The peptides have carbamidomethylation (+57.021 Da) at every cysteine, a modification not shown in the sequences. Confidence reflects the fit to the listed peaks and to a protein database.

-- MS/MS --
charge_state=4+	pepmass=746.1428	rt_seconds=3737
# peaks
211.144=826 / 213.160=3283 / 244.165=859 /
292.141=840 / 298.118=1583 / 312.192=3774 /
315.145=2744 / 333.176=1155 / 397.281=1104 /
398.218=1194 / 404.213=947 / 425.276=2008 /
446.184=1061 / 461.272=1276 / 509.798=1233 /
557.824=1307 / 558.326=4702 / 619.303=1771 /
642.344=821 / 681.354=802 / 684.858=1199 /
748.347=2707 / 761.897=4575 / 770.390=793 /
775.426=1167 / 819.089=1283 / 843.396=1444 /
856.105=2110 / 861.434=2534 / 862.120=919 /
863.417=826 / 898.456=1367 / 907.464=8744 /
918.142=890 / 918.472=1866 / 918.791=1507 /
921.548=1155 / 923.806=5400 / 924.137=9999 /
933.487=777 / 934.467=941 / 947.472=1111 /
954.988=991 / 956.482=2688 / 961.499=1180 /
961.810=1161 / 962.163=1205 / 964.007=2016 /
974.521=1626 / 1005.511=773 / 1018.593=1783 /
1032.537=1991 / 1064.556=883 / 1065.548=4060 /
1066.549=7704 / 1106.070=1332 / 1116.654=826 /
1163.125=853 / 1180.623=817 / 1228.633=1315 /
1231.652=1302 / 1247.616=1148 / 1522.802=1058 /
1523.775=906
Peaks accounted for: 213.160 = b2 | 292.141 = int PGH | 333.176 = y3 | 398.218 = int LFH | 404.213 = y4 | 446.184 = int WQM | 619.303 = y6 | 684.858 = y13++ | 748.347 = y7 | 761.897 = y15++ | 819.089 = y23+++ | 861.434 = y8 | 898.456 = y18-H2O++ | 907.464 = y18++ | 923.806 = y25+++ | 924.137 = y25+++ 13C | 961.499 = y26+++ | 964.007 = y19++ | 974.521 = y9 | 1032.537 = y20++ | 1106.070 = y21++ | 1231.652 = y12 | 1522.802 = y15
Candidates: {"VIWQMLFHIPGHPGHGSLLLENTAGEK": "99%"}
Modifications: none
Formula: C137H209N37O36S
Monoisotopic mass: 2980.5382 Da
Mass error: +1.3 ppm
Share of listed intensity explained: 47%
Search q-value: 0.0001
Species: Psylliodes chrysocephalus
Precursor neutral mass: 2980.542 Da
Order not shown by the fragments: W3-Q4, M5-L6, P10-H12, P13-G14, G16-L18, N22-T23, G25-K27

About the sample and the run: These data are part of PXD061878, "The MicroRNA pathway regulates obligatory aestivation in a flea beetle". The sample under study is from Psylliodes chrysocephalus. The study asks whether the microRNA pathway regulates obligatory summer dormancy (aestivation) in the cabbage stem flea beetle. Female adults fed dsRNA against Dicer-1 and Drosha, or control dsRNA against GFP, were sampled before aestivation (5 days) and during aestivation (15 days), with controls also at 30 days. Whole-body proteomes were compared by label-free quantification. Conditions of this sample: material: whole body, adult females (pool of 4). Protease used: trypsin. Fragmentation: HCD; instrument: Q Exactive.